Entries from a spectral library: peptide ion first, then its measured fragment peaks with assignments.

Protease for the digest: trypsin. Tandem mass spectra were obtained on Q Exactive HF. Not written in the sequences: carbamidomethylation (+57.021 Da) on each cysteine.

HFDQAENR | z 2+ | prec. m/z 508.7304
	mz[147.112]=46
	mz[175.119]=86 y_1+
	mz[215.139]=23
	mz[257.139]=42 a_2+
	mz[285.133]=63 b_2+
	mz[289.162]=14 y_2+
	mz[495.833]=14
	mz[500.258]=34
	mz[617.300]=32 y_5+
	mz[700.327]=5
	mz[732.328]=74 y_6+
	mz[774.400]=28
	mz[870.426]=20
	mz[879.394]=100 y_7+
Confidence: 99%

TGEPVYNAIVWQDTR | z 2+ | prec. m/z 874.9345
	mz[147.112]=3
	mz[159.076]=7 b_2+
	mz[169.133]=13 int(PV-CO)
	mz[171.149]=8
	mz[175.118]=32 y_1+
	mz[197.128]=13 int(PV)
	mz[201.123]=7
	mz[276.165]=100 y_2+
	mz[288.118]=7 b_3+
	mz[391.191]=8 y_3+
	mz[545.268]=7 int(PVYNA)
	mz[705.327]=23 y_5+
	mz[731.376]=8 y_12++
	mz[743.431]=8
	mz[786.399]=8
	mz[804.395]=31 y_6+
	mz[917.479]=21 y_7+
	mz[988.517]=8 y_8+
	mz[1102.564]=22 y_9+
	mz[1265.620]=31 y_10+
	mz[1461.753]=8 y_12+
	mz[1552.594]=7
Confidence: 99%